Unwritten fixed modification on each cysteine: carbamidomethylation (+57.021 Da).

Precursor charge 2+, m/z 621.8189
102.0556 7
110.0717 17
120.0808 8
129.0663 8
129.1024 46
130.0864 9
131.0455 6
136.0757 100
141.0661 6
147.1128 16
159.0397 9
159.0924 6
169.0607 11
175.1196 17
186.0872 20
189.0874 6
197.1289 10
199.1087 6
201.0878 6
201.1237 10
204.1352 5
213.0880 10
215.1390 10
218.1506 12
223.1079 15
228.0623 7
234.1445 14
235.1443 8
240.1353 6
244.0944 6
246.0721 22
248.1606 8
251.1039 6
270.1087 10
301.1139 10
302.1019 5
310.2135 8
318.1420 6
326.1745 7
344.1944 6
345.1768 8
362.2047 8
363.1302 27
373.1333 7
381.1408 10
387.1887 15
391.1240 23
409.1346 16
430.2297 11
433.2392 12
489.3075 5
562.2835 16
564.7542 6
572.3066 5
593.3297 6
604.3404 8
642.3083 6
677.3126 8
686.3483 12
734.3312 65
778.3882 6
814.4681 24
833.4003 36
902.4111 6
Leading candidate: GQDQPLDVAATK
Confidence: 0.90
Theoretical neutral mass: 1241.6252 Da
Mass error: -1.6 ppm
Matched intensity: 17%
Bonds covered: 6 of 11
Residues the ladder does not order: G1-Q2, P5-D7, V8-A10
Fragment ions:
102.0556 7 ?
110.0717 17 ?
120.0808 8 ?
129.0663 8 ?
129.1024 46 y1-H2O+
130.0864 9 y1-NH3+
131.0455 6 ?
136.0757 100 ?
141.0661 6 ?
147.1128 16 y1+
159.0397 9 ?
159.0924 6 ?
169.0607 11 b2-NH3+
175.1196 17 ?
186.0872 20 b2+
189.0874 6 ?
197.1289 10 ?
199.1087 6 ?
201.0878 6 ?
201.1237 10 ?
204.1352 5 ?
213.0880 10 ?
215.1390 10 ?
218.1506 12 ?
223.1079 15 ?
228.0623 7 ?
234.1445 14 ?
235.1443 8 ?
240.1353 6 ?
244.0944 6 ?
246.0721 22 ?
248.1606 8 y2+
251.1039 6 ?
270.1087 10 ?
301.1139 10 b3+
302.1019 5 ?
310.2135 8 ?
318.1420 6 ?
326.1745 7 ?
344.1944 6 ?
345.1768 8 ?
362.2047 8 ?
363.1302 27 ?
373.1333 7 ?
381.1408 10 ?
387.1887 15 ?
391.1240 23 ?
409.1346 16 ?
430.2297 11 ?
433.2392 12 ?
489.3075 5 y5+
562.2835 16 ?
564.7542 6 ?
572.3066 5 ?
593.3297 6 ?
604.3404 8 ?
642.3083 6 ?
677.3126 8 ?
686.3483 12 ?
734.3312 65 ?
778.3882 6 ?
814.4681 24 y8+
833.4003 36 ?
902.4111 6 ?

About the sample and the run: Sample organism: Dreissena rostriformis bugensis. Quagga mussels (Dreissena bugensis) were exposed for nine days to microplastic particles of polyamide, polyethylene terephthalate, polystyrene or polylactic acid, or to ground mussel shell as a natural particle control. Behaviour, antioxidant enzyme activity and the digestive gland proteome were compared between exposure groups. Conditions of this sample: material: digestive gland. Proteolytic enzyme: trypsin. Mass spectrometer used: Q Exactive HF-X.